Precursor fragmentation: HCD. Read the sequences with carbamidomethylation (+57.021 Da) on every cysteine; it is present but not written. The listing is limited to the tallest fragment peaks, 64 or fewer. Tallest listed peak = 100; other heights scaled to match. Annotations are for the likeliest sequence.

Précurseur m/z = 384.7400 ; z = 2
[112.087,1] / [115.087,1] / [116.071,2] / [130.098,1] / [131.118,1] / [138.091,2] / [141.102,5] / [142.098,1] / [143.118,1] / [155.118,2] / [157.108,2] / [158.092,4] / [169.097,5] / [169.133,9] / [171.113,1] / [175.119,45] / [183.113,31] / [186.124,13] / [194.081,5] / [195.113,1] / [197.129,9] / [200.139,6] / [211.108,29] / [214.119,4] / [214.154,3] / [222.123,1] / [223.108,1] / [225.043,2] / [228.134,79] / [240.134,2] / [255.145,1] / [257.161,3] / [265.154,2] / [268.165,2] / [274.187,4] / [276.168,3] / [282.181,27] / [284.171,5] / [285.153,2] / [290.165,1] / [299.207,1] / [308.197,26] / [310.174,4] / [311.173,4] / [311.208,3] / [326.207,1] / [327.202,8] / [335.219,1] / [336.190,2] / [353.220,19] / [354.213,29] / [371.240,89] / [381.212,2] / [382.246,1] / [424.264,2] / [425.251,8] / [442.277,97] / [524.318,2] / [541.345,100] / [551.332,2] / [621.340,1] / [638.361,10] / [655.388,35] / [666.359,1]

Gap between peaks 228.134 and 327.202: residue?
Gap of 99.068 observed, consistent with residue mass 99.068 for valine (V).

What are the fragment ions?
175.12 y1+ +R | 274.19 y2+ +V | 371.24 y3+ +P | 442.28 y4+ +A | 541.35 y5+ +V | 655.39 y6+ +N | 228.13 b2+ +LN | 327.20 b3+ +V | 157.11 y1-H2O+ | 158.09 y1-NH3+ | 257.16 y2-NH3+ | 354.21 y3-NH3+ | 424.26 y4-H2O+ | 425.25 y4-NH3+ | 524.32 y5-NH3+ | 638.36 y6-NH3+ | 211.11 b2-NH3+ | 310.17 b3-NH3+ | 381.21 b4-NH3+ | 200.14 a2+ | 299.21 a3+ | 141.10 internal AP-CO | 143.12 internal VA-CO | 169.10 internal AP | 169.13 internal PV-CO | 171.11 internal VA | 186.12 internal NV-CO | 197.13 internal PV | 214.12 internal NV | 268.17 internal VAP | 285.15 internal NVA | 112.09 immonium R-NH3

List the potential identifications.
{"LNVAPVR": 0.99}

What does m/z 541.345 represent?
m/z 541.345 is assigned as y5+, that is, the last 5 residues (VAPVR), charge 1+.

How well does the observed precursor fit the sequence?
The calculated value is m/z 384.7400, and the resulting error is +0.1 ppm.

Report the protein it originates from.
Muscleblind-like protein 2 (MBNL2, Q5VZF2), residues 3 to 9.

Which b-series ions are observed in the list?
b2 and b3.